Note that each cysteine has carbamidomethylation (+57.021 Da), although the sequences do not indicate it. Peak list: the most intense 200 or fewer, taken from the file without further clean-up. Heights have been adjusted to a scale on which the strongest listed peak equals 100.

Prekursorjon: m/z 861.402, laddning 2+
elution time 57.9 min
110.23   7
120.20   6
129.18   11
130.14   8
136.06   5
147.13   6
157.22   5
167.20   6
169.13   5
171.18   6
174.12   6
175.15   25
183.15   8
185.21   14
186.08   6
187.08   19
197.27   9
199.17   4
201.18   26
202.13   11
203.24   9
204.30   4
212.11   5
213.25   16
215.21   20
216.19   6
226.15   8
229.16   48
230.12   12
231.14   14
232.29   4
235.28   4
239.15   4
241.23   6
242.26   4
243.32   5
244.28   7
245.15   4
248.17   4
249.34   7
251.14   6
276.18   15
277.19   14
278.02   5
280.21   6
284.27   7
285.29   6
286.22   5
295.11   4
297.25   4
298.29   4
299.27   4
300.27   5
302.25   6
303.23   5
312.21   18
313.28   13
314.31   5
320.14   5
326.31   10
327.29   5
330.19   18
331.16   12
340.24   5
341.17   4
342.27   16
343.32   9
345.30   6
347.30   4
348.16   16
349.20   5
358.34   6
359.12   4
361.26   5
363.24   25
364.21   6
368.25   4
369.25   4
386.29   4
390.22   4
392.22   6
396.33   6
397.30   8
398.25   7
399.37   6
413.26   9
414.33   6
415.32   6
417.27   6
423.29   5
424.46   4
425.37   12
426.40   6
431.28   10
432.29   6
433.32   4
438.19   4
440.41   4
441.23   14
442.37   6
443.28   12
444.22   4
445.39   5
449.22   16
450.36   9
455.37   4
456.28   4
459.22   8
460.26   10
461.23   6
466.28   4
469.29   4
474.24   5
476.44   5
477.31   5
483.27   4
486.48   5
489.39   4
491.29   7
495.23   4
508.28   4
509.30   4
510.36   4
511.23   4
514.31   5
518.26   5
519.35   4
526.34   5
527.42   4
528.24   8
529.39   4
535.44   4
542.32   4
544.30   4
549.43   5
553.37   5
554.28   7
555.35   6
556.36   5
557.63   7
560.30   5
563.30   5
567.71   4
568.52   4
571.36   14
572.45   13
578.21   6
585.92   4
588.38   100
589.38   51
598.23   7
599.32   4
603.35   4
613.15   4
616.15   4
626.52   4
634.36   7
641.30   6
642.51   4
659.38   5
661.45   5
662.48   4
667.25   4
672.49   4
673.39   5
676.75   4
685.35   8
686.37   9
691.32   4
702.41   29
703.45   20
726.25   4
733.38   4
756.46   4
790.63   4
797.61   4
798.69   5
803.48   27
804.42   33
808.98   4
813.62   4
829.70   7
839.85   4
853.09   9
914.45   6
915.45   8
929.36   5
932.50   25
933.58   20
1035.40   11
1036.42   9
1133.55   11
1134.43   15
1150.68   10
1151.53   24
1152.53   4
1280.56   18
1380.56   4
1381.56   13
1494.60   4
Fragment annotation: y1 +R = 175.15, y2 +T = 276.18, y3 +S = 363.24, y4 +Q = 491.29, y5 +P = 588.38, y6 +N = 702.41, y7 +T = 803.48, y8 +E = 932.50, y9 +W(+31.99) = 1150.68, y11 +TE = 1380.56, y13++ +DL = 804.42, b2 +ID = 229.16, b3 +L = 342.27, b4 +T = 443.28, b9 = 1134.43, y4-NH3 = 474.24, y5-NH3 = 571.36, y6-NH3 = 685.35, y8-H2O = 914.45, y8-NH3 = 915.45, y9-NH3 = 1133.55, b4-H2O = 425.37, b5-H2O = 554.28, a2 = 201.18, a4 = 415.32, a5 = 544.30, y3 isotope = 364.21, b4 isotope = 444.22, y5 isotope = 589.38
Candidate sequences:
  IDLTEW(+31.99)ETNPQSTR | 0.90
Explained intensity: 33%; Bond coverage: 13 of 13; Neutral mass: 1720.789 Da

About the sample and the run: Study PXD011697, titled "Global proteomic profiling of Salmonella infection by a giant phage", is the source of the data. Conditions of this sample: organism: Salmonella enterica serovar Typhimurium; material: cells; medium: M9CA medium with glucose. Digested with trypsin. Measured on Orbitrap Fusion Lumos. Fragment tolerance: 0.5 m/z.